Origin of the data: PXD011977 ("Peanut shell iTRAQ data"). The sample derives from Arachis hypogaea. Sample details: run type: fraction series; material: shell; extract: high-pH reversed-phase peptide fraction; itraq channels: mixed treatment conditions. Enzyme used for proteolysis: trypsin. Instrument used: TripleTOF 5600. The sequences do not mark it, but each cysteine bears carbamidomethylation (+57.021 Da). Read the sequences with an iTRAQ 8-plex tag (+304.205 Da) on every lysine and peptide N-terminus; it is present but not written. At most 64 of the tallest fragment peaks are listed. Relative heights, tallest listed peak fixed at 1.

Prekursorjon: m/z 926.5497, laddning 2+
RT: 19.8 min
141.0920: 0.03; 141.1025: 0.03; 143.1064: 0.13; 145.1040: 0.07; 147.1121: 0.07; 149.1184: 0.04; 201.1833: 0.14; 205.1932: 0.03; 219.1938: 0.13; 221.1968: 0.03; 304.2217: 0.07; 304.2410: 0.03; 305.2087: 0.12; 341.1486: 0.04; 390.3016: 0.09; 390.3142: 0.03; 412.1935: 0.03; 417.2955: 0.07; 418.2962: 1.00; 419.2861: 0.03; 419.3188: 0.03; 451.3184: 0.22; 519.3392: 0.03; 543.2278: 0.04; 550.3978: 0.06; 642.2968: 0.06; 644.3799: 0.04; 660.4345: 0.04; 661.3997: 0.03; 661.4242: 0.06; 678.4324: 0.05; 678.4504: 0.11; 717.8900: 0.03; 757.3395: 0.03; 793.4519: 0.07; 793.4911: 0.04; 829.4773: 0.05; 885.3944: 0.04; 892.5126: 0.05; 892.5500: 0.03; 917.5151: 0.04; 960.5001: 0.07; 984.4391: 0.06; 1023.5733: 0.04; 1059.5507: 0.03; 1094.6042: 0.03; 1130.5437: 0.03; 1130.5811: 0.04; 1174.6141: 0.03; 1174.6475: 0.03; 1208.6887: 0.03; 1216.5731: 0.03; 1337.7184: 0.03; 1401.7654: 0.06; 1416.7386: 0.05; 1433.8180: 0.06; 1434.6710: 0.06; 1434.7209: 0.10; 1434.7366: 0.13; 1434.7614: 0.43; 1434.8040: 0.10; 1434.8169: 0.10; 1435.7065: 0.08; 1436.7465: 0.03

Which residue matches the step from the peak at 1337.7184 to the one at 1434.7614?
With a residue mass of 97.0528, proline (P) matches the gap of 97.0430.

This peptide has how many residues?
It has 11 residues.

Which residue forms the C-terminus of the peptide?
That is lysine (K).

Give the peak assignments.
341.1486 (int PEN), 390.3016 (a(1)), 418.2962 (b(1)), 451.3184 (y(1)), 543.2278 (int PENAM), 642.2968 (int PENAMV), 644.3799 (b(3)), 660.4345 (y(3)-H2O), 661.4242 (y(3)-NH3), 678.4504 (y(3)), 717.8900 (y(10) 2+), 829.4773 (b(5)), 892.5500 (y(5)), 917.5151 (precursor-H2O 2+), 960.5001 (b(6)), 1023.5733 (y(6)), 1094.6042 (y(7)), 1174.6141 (b(8)), 1337.7184 (y(9)), 1416.7386 (y(10)-H2O), 1434.7614 (y(10))

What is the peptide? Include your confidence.
LPENAMVDQVK - firm

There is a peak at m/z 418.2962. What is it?
m/z 418.2962: b(1), the first residue (L), charge 1+.